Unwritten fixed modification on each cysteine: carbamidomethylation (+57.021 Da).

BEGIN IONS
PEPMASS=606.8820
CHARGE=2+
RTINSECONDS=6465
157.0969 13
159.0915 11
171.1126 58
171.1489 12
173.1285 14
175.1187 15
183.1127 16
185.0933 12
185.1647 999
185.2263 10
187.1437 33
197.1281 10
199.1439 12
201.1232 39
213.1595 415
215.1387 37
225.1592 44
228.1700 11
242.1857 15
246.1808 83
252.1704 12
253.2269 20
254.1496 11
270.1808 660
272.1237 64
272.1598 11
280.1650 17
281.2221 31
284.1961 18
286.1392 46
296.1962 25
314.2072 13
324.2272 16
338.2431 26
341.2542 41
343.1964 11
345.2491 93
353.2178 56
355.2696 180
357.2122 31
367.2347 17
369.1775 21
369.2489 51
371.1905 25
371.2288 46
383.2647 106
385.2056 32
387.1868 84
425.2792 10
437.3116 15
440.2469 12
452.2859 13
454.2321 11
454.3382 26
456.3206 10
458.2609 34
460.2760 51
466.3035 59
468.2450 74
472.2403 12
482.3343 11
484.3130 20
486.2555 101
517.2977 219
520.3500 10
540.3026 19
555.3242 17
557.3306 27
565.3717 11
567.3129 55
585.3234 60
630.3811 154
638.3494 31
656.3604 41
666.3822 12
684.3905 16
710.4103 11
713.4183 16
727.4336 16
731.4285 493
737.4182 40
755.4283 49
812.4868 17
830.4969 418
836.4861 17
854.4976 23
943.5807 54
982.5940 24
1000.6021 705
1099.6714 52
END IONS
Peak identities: internal VG 157.0969 | internal GL 171.1126 | internal VV-CO 171.1489 | internal VT-CO 173.1285 | internal VT-H2O 183.1127 | a2 185.1647 | internal TL-CO 187.1437 | internal TL-H2O 197.1281 | internal VV 199.1439 | internal VT 201.1232 | b2 213.1595 | internal TL 215.1387 | y2-H2O 228.1700 | a3 242.1857 | y2 246.1808 | b3-H2O 252.1704 | internal TLG-H2O 254.1496 | b3 270.1808 | internal GDV 272.1237 | internal TLG 272.1598 | internal LGD 286.1392 | internal LVT-H2O 296.1962 | internal LVT 314.2072 | y3 345.2491 | a4 355.2696 | y7-H2O++ 357.2122 | internal VGLV 369.2489 | internal GDVV 371.1905 | internal GLVT 371.2288 | b4 383.2647 | internal LGDV 385.2056 | internal TLGD 387.1868 | a5 454.3382 | y4 460.2760 | b5 482.3343 | y5 517.2977 | b6-H2O 565.3717 | y6 630.3811 | y7-H2O 713.4183 | y7 731.4285 | y8-H2O 812.4868 | y8 830.4969 | y9 943.5807 | y10-H2O 982.5940 | y10 1000.6021 | y11 1099.6714
Best hit: LVGLVTLGDVVK
Confidence: 99%
Competing matches: -
Theoretical neutral mass: 1211.7489 Da | Mass error: +0.4 ppm | Bonds covered: 10 of 11 | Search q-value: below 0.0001 | Protein match: CBS domain protein (SPO2201, Q5LRC8) | Protein positions: 113-124 | Observed mass: 1211.749 Da

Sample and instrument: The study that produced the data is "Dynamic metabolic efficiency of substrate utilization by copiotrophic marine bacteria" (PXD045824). The study's record names Alteromonas macleodii and Ruegeria pomeroyi DSS-3. Conditions of this sample: strain: DSS-3; material: cells; medium: glucose + acetate. Proteins were subjected to digestion with trypsin. These spectra were measured on Orbitrap Fusion.